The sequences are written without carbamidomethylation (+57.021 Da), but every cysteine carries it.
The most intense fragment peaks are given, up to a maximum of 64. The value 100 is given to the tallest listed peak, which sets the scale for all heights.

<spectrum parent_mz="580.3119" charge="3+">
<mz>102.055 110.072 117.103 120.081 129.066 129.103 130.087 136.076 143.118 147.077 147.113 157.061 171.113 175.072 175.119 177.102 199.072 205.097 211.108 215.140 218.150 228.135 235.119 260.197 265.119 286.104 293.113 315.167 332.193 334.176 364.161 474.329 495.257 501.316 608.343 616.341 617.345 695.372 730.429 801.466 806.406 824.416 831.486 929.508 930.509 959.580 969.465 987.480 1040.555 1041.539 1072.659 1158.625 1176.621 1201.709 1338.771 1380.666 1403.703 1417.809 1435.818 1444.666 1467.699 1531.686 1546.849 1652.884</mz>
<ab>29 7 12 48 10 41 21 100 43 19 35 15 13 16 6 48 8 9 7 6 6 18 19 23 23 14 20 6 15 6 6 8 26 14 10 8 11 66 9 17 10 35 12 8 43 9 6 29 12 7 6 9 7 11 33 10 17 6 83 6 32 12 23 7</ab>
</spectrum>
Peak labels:
147.113: y1
260.197: y2
474.329: y4
831.486: y7
959.580: y8
1072.659: y9
1201.709: y10
1338.771: y11
1435.818: y12
175.072: b2
129.103: y1-H2O
130.087: y1-NH3
1417.809: y12-H2O
1546.849: y13-H2O
157.061: b2-H2O
286.104: b3-H2O
147.077: a2
364.161: int(EPH)
102.055: immonium E
110.072: immonium H
Sequences that fit:
1) SSEPHELKDEITLLK - 99%
Mods: none
Chemical formula: C76H127N19O27
Precursor error: -0.6 ppm
Share of listed intensity explained: 33%
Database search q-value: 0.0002
Protein: CS domain-containing protein (Tb09.211.1690, Q38DY5)
Species: Trypanosoma brucei
Neutral mass: 1737.914 Da
Residues whose order the peaks leave open: D9-I11, T12-L13

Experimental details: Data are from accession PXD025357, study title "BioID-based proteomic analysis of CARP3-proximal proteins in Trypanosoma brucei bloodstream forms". Sampled organism(s): Trypanosoma brucei. Recorded for this sample: material: cells; time: bloodstream form. Digestion of the proteins employed trypsin. What were the spectra measured on? Q Exactive. Multiply charged fragments may be listed at their singly charged m/z, since the data were charge-deconvoluted.